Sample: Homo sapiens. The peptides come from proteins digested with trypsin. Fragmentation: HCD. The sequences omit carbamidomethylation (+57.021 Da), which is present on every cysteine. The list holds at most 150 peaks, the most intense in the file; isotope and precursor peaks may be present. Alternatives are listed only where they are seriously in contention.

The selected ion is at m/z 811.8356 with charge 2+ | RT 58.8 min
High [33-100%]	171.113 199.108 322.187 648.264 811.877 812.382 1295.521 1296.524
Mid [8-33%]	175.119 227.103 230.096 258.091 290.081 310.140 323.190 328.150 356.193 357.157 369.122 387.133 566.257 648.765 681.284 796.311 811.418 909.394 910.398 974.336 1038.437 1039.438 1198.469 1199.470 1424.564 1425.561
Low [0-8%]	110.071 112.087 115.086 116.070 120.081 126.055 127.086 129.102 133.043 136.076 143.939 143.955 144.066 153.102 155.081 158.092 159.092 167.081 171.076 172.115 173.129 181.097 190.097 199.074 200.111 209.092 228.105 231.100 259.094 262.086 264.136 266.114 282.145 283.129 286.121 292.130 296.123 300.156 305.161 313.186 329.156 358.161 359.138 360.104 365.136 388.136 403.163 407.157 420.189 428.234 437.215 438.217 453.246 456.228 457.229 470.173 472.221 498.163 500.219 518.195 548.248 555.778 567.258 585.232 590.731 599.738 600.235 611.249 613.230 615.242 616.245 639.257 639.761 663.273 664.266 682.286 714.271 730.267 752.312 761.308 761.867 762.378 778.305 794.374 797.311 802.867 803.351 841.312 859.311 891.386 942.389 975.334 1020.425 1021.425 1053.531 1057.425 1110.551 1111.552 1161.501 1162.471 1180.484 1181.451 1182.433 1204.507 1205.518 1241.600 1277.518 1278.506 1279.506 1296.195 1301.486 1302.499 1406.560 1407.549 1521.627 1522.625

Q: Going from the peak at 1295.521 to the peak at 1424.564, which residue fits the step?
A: The distance between the peaks is 129.043, which fits the residue mass of glutamate (E), 129.043.

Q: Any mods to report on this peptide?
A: Negative.

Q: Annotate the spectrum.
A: 112.087 is immonium R-NH3; 120.081 is immonium F; 133.043 is immonium C(cam); 158.092 is y1-NH3; 171.113 is a2; 172.115 is a2 13C; 175.119 is y1; 181.097 is b2-H2O; 199.108 is b2; 200.111 is b2 13C; 209.092 is PE-H2O internal; 227.103 is PE internal; 228.105 is PE internal 13C; 230.096 is PC-CO internal; 231.100 is PC-CO internal 13C; 258.091 is PC internal; 259.094 is PC internal 13C; 262.086 is CE-CO internal; 290.081 is CE internal; 300.156 is a3; 305.161 is y2-NH3; 310.140 is b3-H2O; 322.187 is y2; 323.190 is y2 13C; 328.150 is b3; 329.156 is b3 13C; 358.161 is ELD internal; 360.104 is DDE internal; 369.122 is EPC-H2O internal; 387.133 is EPC internal; 388.136 is EPC internal 13C; 403.163 is CEL internal; 420.189 is y3-NH3; 437.215 is y3; 438.217 is y3 13C; 500.219 is PCEL internal; 518.195 is CELD internal; 548.248 is y4-H2O; 566.257 is y4; 567.258 is y4 13C; 585.232 is b5; 590.731 is y9-H2O++; 599.738 is y9++; 600.235 is y9++ 13C; 613.230 is PEPCE internal; 615.242 is PCELD internal; 616.245 is PCELD internal 13C; 639.257 is y10-H2O++; 639.761 is y10-H2O++ 13C; 648.264 is y10++; 648.765 is y10++ 13C; 663.273 is y5-H2O; 681.284 is y5; 682.286 is y5 13C; 714.271 is b6; 730.267 is PCELDD internal; 752.312 is y12-H2O++; 761.308 is y12++; 778.305 is y6-H2O; 796.311 is y6; 797.311 is y6 13C; 891.386 is y7-H2O; 909.394 is y7; 910.398 is y7 13C; 942.389 is b8; 1020.425 is y8-H2O; 1021.425 is y8-H2O 13C; 1038.437 is y8; 1039.438 is y8 13C; 1181.451 is y9-NH3; 1198.469 is y9; 1199.470 is y9 13C; 1277.518 is y10-H2O; 1295.521 is y10; 1296.524 is y10 13C; 1301.486 is b11; 1302.499 is b11 13C; 1406.560 is y11-H2O; 1424.564 is y11; 1425.561 is y11 13C; 1521.627 is y12; 1522.625 is y12 13C

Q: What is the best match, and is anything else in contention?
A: TPEPCELDDEDFR (confidence 99%)